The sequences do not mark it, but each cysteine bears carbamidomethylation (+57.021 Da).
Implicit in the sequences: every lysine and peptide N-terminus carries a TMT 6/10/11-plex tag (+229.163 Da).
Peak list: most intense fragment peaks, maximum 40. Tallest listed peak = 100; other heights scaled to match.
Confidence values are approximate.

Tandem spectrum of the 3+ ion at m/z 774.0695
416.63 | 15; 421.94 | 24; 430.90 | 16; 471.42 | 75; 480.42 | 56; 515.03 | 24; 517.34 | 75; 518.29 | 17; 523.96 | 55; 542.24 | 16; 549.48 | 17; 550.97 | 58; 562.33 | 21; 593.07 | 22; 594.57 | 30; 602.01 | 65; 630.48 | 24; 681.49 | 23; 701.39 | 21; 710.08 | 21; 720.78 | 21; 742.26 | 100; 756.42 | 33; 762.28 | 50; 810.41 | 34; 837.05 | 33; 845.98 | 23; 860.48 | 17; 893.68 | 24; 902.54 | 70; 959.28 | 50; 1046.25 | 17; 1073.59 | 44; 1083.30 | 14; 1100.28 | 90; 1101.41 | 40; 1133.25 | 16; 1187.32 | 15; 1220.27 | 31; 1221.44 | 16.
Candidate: TGSSPNSVSSSPTNSAITQLR (99%)
PTMs: only the fixed ones | Molecular formula: C92[13C]4H163N28[15N]O37 | Explained intensity: 58% | Measured neutral mass: 2319.187 Da
Fragment ions:
b_7 2+	430.90
y_4	517.34
y_4 13C	518.29
y_10 2+	550.97
b_4	562.33
y_11 2+	594.57
b_11-H2O 2+	602.01
y_5	630.48
y_13 2+	681.49
y_6	701.39
b_13 2+	710.08
b_15 2+	810.41
b_16-H2O 2+	837.05
b_16 2+	845.98
b_7	860.48
y_8 or b_17 2+	902.54
b_8	959.28
b_9	1046.25
b_20 2+	1073.59
y_10	1100.28
y_10 13C	1101.41
b_10	1133.25
y_11	1187.32

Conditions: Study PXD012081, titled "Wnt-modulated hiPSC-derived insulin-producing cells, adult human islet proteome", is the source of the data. Species: Homo sapiens. Sample conditions: run type: fraction series; material: hiPSC-derived pancreatic endocrine cells and adult pancreatic islets (mixed in TMT pool); extract: basic pH reversed-phase peptide fraction. Digested with trypsin. Fragmentation was carried out by CID, with Orbitrap Fusion as the instrument. Fragments were measured at unit resolution, so match them within 0.5 m/z.